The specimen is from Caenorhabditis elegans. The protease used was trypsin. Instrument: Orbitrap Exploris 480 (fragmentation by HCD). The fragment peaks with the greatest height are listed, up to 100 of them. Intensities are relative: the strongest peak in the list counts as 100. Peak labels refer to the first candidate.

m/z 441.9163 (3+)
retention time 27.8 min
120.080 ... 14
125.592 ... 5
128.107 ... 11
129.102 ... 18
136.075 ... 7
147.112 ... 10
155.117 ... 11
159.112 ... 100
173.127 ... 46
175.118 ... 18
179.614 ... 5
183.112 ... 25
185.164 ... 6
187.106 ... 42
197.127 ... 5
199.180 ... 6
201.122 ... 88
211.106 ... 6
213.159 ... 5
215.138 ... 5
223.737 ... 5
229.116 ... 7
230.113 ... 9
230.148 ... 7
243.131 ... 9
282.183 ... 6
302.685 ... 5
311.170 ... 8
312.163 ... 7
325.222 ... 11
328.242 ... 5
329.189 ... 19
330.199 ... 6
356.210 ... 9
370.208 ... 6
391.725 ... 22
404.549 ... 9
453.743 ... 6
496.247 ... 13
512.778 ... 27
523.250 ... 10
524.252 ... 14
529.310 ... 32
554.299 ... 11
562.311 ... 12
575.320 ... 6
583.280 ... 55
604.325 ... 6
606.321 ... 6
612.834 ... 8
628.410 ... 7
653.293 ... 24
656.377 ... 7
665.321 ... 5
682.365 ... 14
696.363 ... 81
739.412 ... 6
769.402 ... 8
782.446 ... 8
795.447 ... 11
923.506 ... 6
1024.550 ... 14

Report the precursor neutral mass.
Result 1322.727 Da; calc: (m/z − 1.00728) × 3.

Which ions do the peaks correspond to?
* 201.12 = b2+
* 173.13 = a2+
* 512.78 = y8++
* 183.11 = b2-H2O+
* 175.12 = y1+
* 1024.55 = y8+
* 682.37 = y5+
* 562.31 = y9++
* 795.45 = y6+
* 554.30 = y4+
* 612.83 = y10++
* 282.18 = b3-H2O+
* 923.51 = y7+
* 575.32 = b10++
* 453.74 = y7-NH3++
* 604.33 = y10-NH3++
* 370.21 = internal QLQ

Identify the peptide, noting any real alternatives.
VTVTQLQHIER
Confidence in the match: 99%